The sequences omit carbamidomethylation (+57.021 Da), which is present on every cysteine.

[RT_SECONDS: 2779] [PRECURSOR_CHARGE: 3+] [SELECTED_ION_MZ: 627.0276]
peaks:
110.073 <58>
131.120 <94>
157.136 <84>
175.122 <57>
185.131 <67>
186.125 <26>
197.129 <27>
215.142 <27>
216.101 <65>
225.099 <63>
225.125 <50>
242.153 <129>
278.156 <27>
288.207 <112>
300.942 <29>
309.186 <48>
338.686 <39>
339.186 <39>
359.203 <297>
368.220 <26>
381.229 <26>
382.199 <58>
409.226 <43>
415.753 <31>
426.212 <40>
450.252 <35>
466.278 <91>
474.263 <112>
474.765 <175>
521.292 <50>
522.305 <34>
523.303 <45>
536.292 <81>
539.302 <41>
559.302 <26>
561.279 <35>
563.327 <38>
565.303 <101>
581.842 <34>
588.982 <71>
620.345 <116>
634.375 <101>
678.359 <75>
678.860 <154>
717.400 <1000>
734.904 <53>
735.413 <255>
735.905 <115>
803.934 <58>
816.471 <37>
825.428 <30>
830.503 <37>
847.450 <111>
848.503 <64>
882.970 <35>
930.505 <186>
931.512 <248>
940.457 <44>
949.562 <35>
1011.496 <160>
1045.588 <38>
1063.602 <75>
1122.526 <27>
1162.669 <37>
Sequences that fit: {"ALGHAAITLTNVPGSTLSR": "99%"}
Calculated mass: 1878.0323 Da
Mass error: +15.2 ppm
Intensity explained: 51%
Bonds covered: 13 of 18
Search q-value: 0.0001
Precursor neutral mass: 1878.061 Da
Order taken from the database: A1-L2, H4-A5, S15-S18
Peaks accounted for: 110.073 is imm. H, 157.136 is a2, 175.122 is y1, 185.131 is b2, 197.129 is internal VP, 215.142 is internal IT, 216.101 is internal TN, 242.153 is b3, 359.203 is y7++, 368.220 is b8++, 415.753 is b9-H2O++, 450.252 is b5, 466.278 is b10-H2O++, 521.292 is b6, 523.303 is b11-H2O++, 563.327 is y5, 581.842 is b12++, 620.345 is y6, 634.375 is b7, 717.400 is y7, 816.471 is y8, 830.503 is b9-H2O, 848.503 is b9, 930.505 is y9, 949.562 is b10, 1045.588 is b11-H2O, 1063.602 is b11, 1162.669 is b12
Probably mixed in: LQADFETAVMK/2 at m/z 626.83, with 278.156 is y2, 678.359 is y6, 825.428 is y7, 940.457 is y8, 1011.496 is y9

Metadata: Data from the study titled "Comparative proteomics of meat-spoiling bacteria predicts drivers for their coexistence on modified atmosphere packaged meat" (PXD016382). The protease here was trypsin. Fragmentation by HCD; spectra measured on Q Exactive HF-X.